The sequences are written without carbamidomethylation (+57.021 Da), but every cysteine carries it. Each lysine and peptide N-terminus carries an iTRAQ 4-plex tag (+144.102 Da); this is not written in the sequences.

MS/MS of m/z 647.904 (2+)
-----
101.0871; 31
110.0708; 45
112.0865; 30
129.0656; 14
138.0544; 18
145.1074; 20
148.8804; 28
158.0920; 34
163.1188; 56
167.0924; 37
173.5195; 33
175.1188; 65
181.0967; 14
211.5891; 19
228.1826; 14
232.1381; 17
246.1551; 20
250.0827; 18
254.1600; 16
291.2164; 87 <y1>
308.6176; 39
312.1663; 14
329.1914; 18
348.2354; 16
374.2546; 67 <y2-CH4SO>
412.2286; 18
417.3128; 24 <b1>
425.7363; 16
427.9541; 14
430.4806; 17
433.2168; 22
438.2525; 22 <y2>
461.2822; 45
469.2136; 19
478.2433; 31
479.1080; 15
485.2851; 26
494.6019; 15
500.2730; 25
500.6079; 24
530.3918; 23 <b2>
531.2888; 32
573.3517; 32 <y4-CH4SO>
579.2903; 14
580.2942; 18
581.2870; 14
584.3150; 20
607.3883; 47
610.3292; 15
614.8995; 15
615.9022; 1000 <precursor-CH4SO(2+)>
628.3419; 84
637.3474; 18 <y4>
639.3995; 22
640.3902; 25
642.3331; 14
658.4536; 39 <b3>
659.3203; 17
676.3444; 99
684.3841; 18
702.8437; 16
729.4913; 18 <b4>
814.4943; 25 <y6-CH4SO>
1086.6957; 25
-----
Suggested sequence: KLQAQM[Oxidation]K
Confidence in the match: very likely
Bonds covered: 6 of 6
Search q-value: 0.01
Precursor neutral mass: 1293.793 Da

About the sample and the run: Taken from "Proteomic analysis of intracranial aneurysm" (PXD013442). The sample originates from Homo sapiens. Sample details: material: brain vessel tissue; groups in itraq mix: control and three intracranial aneurysm subgroups (pooled). Enzyme: trypsin. The fragmentation method was HCD, and the measurements were made on LTQ Orbitrap.